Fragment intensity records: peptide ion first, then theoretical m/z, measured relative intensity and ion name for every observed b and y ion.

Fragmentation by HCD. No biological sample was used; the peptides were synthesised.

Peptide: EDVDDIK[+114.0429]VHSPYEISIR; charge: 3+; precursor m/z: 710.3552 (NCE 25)
893.460;100 y14++
721.891;64 y11++
835.947;41 y13++
942.994;37 y15++
778.433;30 y12++
245.077;29 b2
877.478;29 y7
964.510;20 y8
551.288;13 y9++
600.822;13 y10++
1101.569;11 y9
439.243;10 y7++
1000.508;8 y16++
344.145;6 b3
482.759;5 y8++
488.319;5 y4
617.362;4 y5
1200.637;4 y10
175.119;3 y1
375.235;3 y3
459.172;3 b4
780.425;3 y6
583.278;2 b9++
626.794;2 b10++
687.283;2 b6
1252.580;1 b10

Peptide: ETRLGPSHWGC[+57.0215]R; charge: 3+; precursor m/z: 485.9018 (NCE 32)
578.250;100 y4
392.171;53 y3
741.389;42 b7
358.158;23 y5++
557.304;18 b5
175.119;14 y1
439.728;11 b8++
715.309;9 y5
878.448;9 b8
478.711;8 y8++
802.341;8 y6
535.253;5 y9++
387.199;4 b3
663.828;4 y11++
335.150;3 y2
450.201;3 y7++
532.767;3 b9++
613.304;3 y10++
654.357;2 b6
327.682;1 b6++
500.283;1 b4
641.293;1 b11++

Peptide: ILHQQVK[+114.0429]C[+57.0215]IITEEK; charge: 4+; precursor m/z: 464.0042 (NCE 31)
506.246;100 y4
619.330;34 y5
276.155;32 y2
620.352;23 b5
719.420;17 b6
147.113;14 y1
561.298;12 b8++
405.198;10 y3
732.414;9 y6
892.444;8 y7
364.234;7 b3
481.283;6 b7++
617.840;6 b9++
203.103;5 y3++
492.293;5 b4
567.795;5 y8++
227.175;4 b2
310.679;4 b5++
542.947;4 y12+++
253.626;3 y4++
580.642;3 y13+++
617.329;3 y9++
961.558;3 b7
310.169;1 y5++
360.214;1 b6++
374.534;1 b8+++

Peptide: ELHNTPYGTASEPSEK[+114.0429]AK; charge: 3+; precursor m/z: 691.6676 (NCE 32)
773.415;100 y6
387.211;35 y6++
989.490;22 y8
595.283;19 b5
676.362;14 y5
855.400;9 b7
912.421;9 b8
460.288;8 y3
507.238;7 b9++
902.458;7 y7
1060.527;7 y9
380.193;6 b3
494.236;6 b4
1013.469;6 b9
589.330;5 y4
692.336;4 b6
1084.506;4 b10
456.714;3 b8++
1300.580;3 b12
147.113;2 y1
218.150;2 y2
346.672;2 b6++
495.249;2 y8++
542.757;2 b10++
1171.538;2 b11
1218.596;2 y11
586.273;1 b11++
972.477;1 y17++